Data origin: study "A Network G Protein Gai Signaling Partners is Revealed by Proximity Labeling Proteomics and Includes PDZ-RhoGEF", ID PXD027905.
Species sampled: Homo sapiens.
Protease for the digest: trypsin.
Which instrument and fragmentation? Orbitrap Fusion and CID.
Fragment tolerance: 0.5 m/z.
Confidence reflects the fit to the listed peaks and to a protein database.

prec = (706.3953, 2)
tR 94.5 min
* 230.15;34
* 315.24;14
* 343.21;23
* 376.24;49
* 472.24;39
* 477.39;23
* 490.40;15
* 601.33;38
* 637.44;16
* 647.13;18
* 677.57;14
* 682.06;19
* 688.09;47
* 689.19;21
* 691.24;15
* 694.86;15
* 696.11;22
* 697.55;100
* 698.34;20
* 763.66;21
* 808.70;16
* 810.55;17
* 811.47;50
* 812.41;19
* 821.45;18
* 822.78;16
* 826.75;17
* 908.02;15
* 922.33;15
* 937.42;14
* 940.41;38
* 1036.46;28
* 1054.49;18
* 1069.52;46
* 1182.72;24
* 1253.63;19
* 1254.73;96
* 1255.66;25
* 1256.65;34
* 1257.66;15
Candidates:
  [TMT6plex]-LEESSFNK[TMT6plex] - almost certain, 99%
Elemental formula: C57[13C]8H104N12[15N]2O20; Explained intensity: 43%; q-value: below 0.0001; Protein: Ras GTPase-activating protein 2 (RASA2, Q15283); Order not fixed by the main ion series: none
Peak assignments:
mz,ion
315.24,a1
343.21,b1
376.24,y1
472.24,b2
490.40,y2
601.33,b3
637.44,y3
697.55,p-H2O++
811.47,y5
812.41,y5 iso1
940.41,y6
1036.46,b7
1069.52,y7